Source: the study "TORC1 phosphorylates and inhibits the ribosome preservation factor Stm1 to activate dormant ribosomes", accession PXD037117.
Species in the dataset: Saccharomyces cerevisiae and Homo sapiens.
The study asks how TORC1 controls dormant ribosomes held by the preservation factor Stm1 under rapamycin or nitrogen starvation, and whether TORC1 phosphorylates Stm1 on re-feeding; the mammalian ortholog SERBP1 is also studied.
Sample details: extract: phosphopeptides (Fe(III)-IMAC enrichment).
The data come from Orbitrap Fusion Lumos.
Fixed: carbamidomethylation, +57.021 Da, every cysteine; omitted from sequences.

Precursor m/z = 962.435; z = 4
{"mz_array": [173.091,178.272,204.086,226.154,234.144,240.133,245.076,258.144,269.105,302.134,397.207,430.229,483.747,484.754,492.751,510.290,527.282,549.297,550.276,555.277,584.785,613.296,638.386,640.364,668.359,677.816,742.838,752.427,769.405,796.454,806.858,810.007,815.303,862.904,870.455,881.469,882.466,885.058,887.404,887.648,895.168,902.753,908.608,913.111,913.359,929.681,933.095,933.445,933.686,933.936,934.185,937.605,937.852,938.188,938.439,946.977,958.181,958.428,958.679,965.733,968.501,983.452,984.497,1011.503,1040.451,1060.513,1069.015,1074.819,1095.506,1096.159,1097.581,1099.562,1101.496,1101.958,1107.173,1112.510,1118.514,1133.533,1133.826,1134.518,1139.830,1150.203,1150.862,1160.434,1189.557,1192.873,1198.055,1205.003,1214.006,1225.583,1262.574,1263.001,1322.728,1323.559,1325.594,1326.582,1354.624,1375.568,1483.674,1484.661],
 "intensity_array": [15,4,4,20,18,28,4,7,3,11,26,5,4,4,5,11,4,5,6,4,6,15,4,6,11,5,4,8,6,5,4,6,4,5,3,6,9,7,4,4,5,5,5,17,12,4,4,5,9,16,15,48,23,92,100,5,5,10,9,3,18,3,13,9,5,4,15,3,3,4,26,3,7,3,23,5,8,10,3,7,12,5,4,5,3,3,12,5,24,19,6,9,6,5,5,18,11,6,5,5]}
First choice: TAEKPLETNLPKPETNEEDEEEGS[Phospho]MSENKIYSK (prob. 0.99)
Modified residues: phosphorylation on S24
Explained intensity: 49%
Bond coverage: 25 of 32
Measured neutral mass: 3845.711 Da
Fragment annotation: 234.144 = y2+, 397.207 = y3+, 510.290 = y4+, 638.386 = y5+, 752.427 = y6+, 881.469 = y7+, 968.501 = y8+, 484.754 = y8++, 550.276 = y9++, 1323.559 = y11+, 913.359 = y15++, 1263.001 = y21++, 1375.568 = y23++, 1139.830 = y29+++, 173.091 = b2+, 302.134 = b3+, 430.229 = b4+, 527.282 = b5+, 640.364 = b6+, 769.405 = b7+, 870.455 = b8+, 984.497 = b9+, 492.751 = b9++, 1097.581 = b10+, 549.297 = b10++, 1322.728 = b12+, 882.466 = b16++, 946.977 = b17++, 1011.503 = b18++, 1069.015 = b19++, 1133.533 = b20++, 1198.055 = b21++, 1262.574 = b22++, 584.785 = y10-H3PO4++, 613.296 = y11-H3PO4++, 1354.624 = y12-H3PO4+, 677.816 = y12-H3PO4++, 806.858 = y14-H3PO4++, 1214.006 = y21-H3PO4++, 1326.582 = y23-H3PO4++, 483.747 = b9-H2O++, 1060.513 = b19-NH3++, 1189.557 = b21-NH3++, 1325.594 = b24-H3PO4++, 958.181 = prec-NH3++++, 226.154 = KP internal, 240.133 = EK-H2O internal, 245.076 = ED internal, 258.144 = EK internal, 555.277 = PLETN internal, 668.359 = PLETNL internal, 958.428 = prec-NH3++++ M+1, 958.679 = prec-NH3++++ M+2